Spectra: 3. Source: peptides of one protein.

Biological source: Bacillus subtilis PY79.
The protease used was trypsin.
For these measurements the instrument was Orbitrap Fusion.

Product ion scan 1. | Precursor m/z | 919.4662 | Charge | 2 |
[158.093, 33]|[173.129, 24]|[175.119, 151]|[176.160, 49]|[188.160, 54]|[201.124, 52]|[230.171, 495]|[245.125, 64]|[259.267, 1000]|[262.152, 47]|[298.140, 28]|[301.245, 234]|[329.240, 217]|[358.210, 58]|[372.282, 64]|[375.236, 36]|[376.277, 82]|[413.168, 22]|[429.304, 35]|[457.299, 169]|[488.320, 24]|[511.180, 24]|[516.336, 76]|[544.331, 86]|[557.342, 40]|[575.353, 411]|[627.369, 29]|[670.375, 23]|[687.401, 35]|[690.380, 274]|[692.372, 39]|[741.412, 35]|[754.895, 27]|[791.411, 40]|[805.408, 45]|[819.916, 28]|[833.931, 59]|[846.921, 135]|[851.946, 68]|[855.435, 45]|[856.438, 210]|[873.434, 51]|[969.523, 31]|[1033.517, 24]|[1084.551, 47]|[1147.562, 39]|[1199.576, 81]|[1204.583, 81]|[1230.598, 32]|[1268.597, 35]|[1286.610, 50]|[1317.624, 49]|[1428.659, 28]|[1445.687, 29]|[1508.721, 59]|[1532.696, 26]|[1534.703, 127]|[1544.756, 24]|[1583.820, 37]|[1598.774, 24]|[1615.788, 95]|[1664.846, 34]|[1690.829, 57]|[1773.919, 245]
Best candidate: [+229.1629]-VQSM[+15.9949]NDIDDSIISR
Confidence in the match: 0.99
Other candidates: none in contention
Labelled peaks: 158.093 [y_1-17] | 175.119 [y_1] | 230.171 [whole tag] | 245.125 [y_2-17] | 262.152 [y_2] | 301.245 [a_1] | 329.240 [b_1] | 358.210 [y_3-17] | 375.236 [y_3] | 429.304 [a_2] | 457.299 [b_2] | 488.320 [y_4] | 516.336 [a_3] | 544.331 [b_3] | 557.342 [y_5-18] | 575.353 [y_5] | 627.369 [b_4-64] | 690.380 [y_6] | 741.412 [b_5-64] | 805.408 [b_5] | 856.438 [b_6-64] | 969.523 [b_7-64] | 1033.517 [b_7] | 1084.551 [b_8-64] | 1147.562 [y_10] | 1199.576 [b_9-64] | 1230.598 [y_11-64] | 1286.610 [b_10-64] | 1317.624 [y_12-64] | 1445.687 [b_11-18]

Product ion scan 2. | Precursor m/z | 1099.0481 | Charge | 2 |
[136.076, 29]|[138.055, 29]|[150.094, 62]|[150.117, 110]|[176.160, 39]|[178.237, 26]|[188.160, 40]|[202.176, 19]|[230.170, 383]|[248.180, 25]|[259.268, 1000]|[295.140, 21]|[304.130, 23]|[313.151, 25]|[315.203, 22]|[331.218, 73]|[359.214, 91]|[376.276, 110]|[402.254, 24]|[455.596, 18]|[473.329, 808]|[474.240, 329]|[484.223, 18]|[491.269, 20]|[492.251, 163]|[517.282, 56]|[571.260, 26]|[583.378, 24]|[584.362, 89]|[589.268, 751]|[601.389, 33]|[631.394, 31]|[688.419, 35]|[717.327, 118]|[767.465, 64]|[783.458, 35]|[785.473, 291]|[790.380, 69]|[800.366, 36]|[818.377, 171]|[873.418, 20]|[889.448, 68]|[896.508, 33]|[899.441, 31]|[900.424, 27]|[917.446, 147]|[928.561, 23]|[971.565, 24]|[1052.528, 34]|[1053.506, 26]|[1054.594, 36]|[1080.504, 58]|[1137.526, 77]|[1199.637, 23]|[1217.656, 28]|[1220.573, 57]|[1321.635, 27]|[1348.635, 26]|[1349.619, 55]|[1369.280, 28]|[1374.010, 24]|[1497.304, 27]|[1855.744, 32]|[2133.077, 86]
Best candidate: [+229.1629]-EDN[+0.9840]QTVYGM[+15.9949]QPSQPK[+229.1629]
Confidence in the match: 0.99
Other candidates: none in contention
Labelled peaks: 136.076 [immonium Y] | 230.170 [whole tag] | 295.140 [QPS-18 internal] | 313.151 [QPS internal] | 331.218 [a_1] | 359.214 [b_1] | 376.276 [y_1] | 473.329 [y_2] | 474.240 [b_2] | 571.260 [b_3-18] | 583.378 [y_3-18] | 584.362 [y_3-17] | 589.268 [b_3] | 601.389 [y_3] | 688.419 [y_4] | 717.327 [b_4] | 767.465 [y_5-18] | 785.473 [y_5] | 790.380 [a_5] | 800.366 [b_5-18] | 818.377 [b_5] | 889.448 [a_6] | 896.508 [y_6-17] | 899.441 [b_6-18] | 900.424 [b_6-17] | 917.446 [b_6] | 1080.504 [b_7] | 1137.526 [b_8]

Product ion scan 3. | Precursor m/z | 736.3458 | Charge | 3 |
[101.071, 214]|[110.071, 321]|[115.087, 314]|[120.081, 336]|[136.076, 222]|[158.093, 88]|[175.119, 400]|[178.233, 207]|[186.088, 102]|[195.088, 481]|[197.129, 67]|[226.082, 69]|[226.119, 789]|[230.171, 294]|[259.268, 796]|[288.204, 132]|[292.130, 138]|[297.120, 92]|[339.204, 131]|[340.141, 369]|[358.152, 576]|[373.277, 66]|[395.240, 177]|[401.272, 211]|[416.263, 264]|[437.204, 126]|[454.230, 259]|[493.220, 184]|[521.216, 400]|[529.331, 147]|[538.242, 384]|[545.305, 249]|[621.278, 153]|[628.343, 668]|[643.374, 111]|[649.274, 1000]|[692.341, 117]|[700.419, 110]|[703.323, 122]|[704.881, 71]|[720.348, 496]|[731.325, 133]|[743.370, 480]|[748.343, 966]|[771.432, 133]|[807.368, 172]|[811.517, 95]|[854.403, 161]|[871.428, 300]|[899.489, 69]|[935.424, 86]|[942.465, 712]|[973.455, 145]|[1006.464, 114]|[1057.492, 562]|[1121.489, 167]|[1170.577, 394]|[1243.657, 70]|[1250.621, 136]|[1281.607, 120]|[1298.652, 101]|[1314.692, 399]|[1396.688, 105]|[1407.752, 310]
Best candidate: HGYYQVPQLDAQDM[+15.9949]EQLR
Confidence in the match: 0.99
Other candidates: none in contention
Labelled peaks: 101.071 [immonium Q] | 110.071 [immonium H] | 136.076 [immonium Y] | 158.093 [y_1-17] | 175.119 [y_1] | 195.088 [b_2] | 288.204 [y_2] | 339.204 [PQL internal] | 340.141 [b_3-18] | 358.152 [b_3] | 416.263 [y_3] | 454.230 [PQLD internal] | 493.220 [a_4] | 521.216 [b_4] | 545.305 [y_4] | 621.278 [a_5] | 628.343 [y_5-64] | 649.274 [b_5] | 692.341 [y_5] | 720.348 [a_6] | 743.370 [y_6-64] | 748.343 [b_6] | 807.368 [y_6] | 871.428 [y_7-64] | 935.424 [y_7] | 942.465 [y_8-64] | 973.455 [b_8] | 1006.464 [y_8] | 1057.492 [y_9-64] | 1121.489 [y_9] | 1170.577 [y_10-64]

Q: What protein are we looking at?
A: Spore coat protein F-like protein YhcQ (yhcQ, P54601).

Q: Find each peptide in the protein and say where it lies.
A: EDNQTVYGMQPSQPK (97-111), VQSMNDIDDSIISR (114-127), HGYYQVPQLDAQDMEQLR (177-194).

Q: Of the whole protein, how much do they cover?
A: Of 217 residues, they cover 47 (22%).